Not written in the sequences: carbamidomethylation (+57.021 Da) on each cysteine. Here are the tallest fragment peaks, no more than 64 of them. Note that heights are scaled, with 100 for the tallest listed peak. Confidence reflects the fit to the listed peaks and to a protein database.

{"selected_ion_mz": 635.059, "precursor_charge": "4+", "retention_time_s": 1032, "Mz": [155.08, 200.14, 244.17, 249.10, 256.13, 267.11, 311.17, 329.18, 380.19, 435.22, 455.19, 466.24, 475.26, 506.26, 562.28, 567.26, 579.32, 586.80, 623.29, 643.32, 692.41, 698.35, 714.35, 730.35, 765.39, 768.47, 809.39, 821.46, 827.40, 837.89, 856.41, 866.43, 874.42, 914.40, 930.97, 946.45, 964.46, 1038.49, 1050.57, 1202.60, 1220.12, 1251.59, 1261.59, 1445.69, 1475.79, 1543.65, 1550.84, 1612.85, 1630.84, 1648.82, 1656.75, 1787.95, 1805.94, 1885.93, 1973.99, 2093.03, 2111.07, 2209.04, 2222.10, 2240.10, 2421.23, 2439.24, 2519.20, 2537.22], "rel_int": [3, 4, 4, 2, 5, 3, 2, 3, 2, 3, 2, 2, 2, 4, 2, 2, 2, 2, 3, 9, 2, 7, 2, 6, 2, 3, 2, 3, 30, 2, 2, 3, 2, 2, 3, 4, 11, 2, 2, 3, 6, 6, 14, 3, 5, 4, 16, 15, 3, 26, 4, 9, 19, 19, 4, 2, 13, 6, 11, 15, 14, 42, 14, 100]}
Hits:
#1 AKEHLLEQTKS[Phospho]LDHPSHASSNK	0.95
PTMs: phosphorylation on S11
Elemental formula: C104H170N33O39P
Theoretical neutral mass: 2536.2071 Da
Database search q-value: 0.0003
Fragment assignments:
* 2537.22 = precursor
* 827.40 = y8
* 2240.10 = y20-H3PO4
* 1612.85 = b14-H3PO4
* 1261.59 = y12-H3PO4
* 2111.07 = y19-H3PO4
* 964.46 = y9
* 643.32 = y6
* 2209.04 = y19
* 730.35 = y7
* 1475.79 = b13-H3PO4
* 200.14 = b2
* 946.45 = y9-H2O
* 1973.99 = y18-H3PO4
* 506.26 = y5
* 930.97 = y17-H3PO4²⁺
* 435.22 = y4
* 329.18 = b3
* 821.46 = b7
* 466.24 = b4
* 380.19 = internal EHL
* 579.32 = b5
* 1050.57 = b9
* 809.39 = y8-H2O
* 914.40 = y16-H2O²⁺
* 311.17 = b3-H2O
* 692.41 = b6
* 874.42 = y16-H3PO4²⁺
* 475.26 = b8²⁺
* 567.26 = internal PSHASS

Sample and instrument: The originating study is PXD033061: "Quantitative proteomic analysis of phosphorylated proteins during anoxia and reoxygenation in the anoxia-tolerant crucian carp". The origin of the sample is Carassius carassius. Experimental condition: material: brain; extract: phosphopeptides (TiO2 enrichment). The peptides result from digestion with trypsin. Recorded on Q Exactive.